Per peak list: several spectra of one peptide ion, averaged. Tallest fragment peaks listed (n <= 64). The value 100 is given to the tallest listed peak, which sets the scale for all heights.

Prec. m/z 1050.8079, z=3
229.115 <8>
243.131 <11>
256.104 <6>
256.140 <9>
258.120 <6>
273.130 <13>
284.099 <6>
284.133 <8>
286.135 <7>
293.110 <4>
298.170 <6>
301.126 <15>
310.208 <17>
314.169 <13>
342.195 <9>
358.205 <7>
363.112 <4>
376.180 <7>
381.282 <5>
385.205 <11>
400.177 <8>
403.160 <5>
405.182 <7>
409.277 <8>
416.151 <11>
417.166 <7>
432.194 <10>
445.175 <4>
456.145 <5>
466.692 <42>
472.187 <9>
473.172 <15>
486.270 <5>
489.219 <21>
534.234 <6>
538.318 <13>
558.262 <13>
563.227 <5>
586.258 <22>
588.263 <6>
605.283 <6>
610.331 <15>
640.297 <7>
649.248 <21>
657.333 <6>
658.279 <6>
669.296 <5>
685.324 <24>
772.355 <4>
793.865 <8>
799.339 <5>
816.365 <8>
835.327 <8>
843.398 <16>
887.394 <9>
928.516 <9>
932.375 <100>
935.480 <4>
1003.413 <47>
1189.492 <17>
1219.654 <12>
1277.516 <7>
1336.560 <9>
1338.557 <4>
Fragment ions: 432.194 [y3], 489.219 [y4], 649.248 [y5], 835.327 [y6], 932.375 [y7], 466.692 [y7²⁺], 1003.413 [y8], 1189.492 [y9], 1336.560 [y10], 301.126 [b2], 416.151 [b3], 473.172 [b4], 586.258 [b5], 685.324 [b6], 816.365 [b7], 887.394 [b8], 1277.516 [b11], 284.099 [b2-NH3], 456.145 [b4-NH3], 799.339 [b7-NH3], 273.130 [a2], 445.175 [a4], 558.262 [a5], 657.333 [a6], 229.115 [int VE], 256.140 [int PW-CO], 258.120 [int WA], 284.133 [int PW], 286.135 [int DGL], 298.170 [int TPV], 310.208 [int PVL], 342.195 [int LVE], 363.112 [int MAC[+57.0215]], 376.180 [int VEF], 385.205 [int DGLV], 405.182 [int FWA], 409.277 [int PVLV], 534.234 [int EFWA], 538.318 [int PVLVE]
Interpretation: NWDGLVMAC[+57.0215]ETPVLVEFWAPWC[+57.0215]GPC[+57.0215]R (prob. 99%)
Modifications: carbamidomethylation on C9, carbamidomethylation on C22 and carbamidomethylation on C25
Elemental formula: C142H204N36O38S4
Monoisotopic mass: 3149.4020 Da
Matched intensity: 75%
Cleavages seen: 16 of 25
From protein: Thioredoxin M-type, chloroplastic (TRM1, Q41864)
Species: Zea mays

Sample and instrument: The analysed material came from Zea mays. Fragmentation technique: CID.